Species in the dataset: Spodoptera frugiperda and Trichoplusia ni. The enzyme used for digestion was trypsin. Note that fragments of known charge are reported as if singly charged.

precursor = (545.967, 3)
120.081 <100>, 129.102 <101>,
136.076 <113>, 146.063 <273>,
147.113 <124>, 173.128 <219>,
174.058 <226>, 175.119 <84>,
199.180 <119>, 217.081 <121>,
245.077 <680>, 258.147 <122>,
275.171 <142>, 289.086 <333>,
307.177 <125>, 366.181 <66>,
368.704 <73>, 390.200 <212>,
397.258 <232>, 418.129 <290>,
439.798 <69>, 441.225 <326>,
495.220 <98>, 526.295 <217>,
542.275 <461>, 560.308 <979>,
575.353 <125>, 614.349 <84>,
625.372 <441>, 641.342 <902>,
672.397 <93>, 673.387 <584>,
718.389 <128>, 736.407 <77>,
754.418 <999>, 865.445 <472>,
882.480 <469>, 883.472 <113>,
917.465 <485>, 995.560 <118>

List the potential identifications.
* TVHGFVLQEVEHIK | 0.99

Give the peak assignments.
147.113 is y1, 397.258 is y3, 526.295 is y4, 625.372 is y5, 995.560 is y8, 718.389 is y12++, 542.275 is b5, 641.342 is b6, 754.418 is b7, 882.480 is b8, 129.102 is y1-H2O, 736.407 is b7-H2O, 368.704 is b7-H2O++, 865.445 is b8-NH3, 173.128 is a2, 366.181 is internal-VEH, 441.225 is internal-VHGF, 495.220 is internal-EVEH, 120.081 is immonium F

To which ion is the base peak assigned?
m/z 754.418, ion b7, the first 7 residues (TVHGFVL), charge 1+.